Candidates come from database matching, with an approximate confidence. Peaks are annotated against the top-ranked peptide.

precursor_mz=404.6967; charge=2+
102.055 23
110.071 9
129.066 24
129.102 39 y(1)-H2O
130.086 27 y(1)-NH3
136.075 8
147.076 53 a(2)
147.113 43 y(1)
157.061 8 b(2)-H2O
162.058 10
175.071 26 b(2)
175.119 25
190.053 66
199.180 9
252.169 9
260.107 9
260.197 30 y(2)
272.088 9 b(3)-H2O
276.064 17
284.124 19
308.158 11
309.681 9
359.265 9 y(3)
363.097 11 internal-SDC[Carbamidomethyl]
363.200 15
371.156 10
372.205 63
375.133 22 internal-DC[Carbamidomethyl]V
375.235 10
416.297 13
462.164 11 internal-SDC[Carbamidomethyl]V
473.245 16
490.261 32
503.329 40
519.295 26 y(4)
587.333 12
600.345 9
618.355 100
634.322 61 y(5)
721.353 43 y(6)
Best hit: SSDC[Carbamidomethyl]VIK (prob. 99%)
Molecular formula: C32H57N9O13S | Error: -1.0 ppm | Matched intensity: 42% | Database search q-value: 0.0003 | Source protein: Zinc finger protein 330 (ZNF330, Q9Y3S2) | Residues: 79-85 | Organism: Homo sapiens | Precursor neutral mass: 807.379 Da | Order not fixed by the main ion series: none

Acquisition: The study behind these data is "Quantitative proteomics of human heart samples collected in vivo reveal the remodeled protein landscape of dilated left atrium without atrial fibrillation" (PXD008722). Sample species: Homo sapiens. Recorded for this sample: material: right atrium biopsy; clinical group: mitral valve regurgitation; fraction: 8. The enzyme used for digestion was trypsin. Note that the data were acquired on Q Exactive with HCD fragmentation.